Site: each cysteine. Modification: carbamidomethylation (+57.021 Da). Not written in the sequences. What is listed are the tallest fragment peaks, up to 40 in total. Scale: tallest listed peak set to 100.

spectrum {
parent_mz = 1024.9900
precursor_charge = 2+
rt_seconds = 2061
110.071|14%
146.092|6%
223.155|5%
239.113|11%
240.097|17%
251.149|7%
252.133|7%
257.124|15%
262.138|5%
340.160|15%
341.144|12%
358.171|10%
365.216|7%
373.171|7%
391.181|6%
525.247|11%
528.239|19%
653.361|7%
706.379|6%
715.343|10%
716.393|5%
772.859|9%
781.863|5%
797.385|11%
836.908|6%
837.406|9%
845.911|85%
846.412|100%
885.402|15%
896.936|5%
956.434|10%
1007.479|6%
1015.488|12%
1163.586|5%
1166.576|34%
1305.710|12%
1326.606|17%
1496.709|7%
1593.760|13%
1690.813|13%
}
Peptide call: QQTPPGLCPLAGNSVHEDK isolated at M+1
Probability correct: 90%
Modified residues: only the fixed ones; Bond coverage: 11 of 18; Protein: Oligoribonuclease, mitochondrial (REXO2, Q9Y3B8); Species: Homo sapiens; Precursor neutral mass: 2047.965 Da (M+1 peak)
Peak labels:
- H immonium, 110.071
- b2-H2O, 239.113
- b2-NH3, 240.097
- internal-PPG, 252.133
- b2, 257.124
- y2, 262.138
- b3-H2O, 340.160
- b3-NH3, 341.144
- b3, 358.171
- internal-PPGL, 365.216
- y3-H2O, 373.171
- y3, 391.181
- internal-PPGLC, 525.247
- y4, 528.239
- y15^2+, 797.385
- y16-H2O^2+, 836.908
- y16-NH3^2+, 837.406
- y16^2+, 845.911
- y16^2+ iso1, 846.412
- y8, 885.402
- y9, 956.434
- precursor-H2O^2+, 1015.488
- b11, 1163.586
- y11, 1166.576
- y12, 1326.606
- y14, 1496.709
- y15, 1593.760
- y16, 1690.813

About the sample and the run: Origin (species): Homo sapiens. Recorded for this sample: strain: HEK293; material: cells; extract: total proteome; method: SILAC labelling; fraction: 06. Proteolysis was carried out with trypsin. Which fragmentation method? HCD.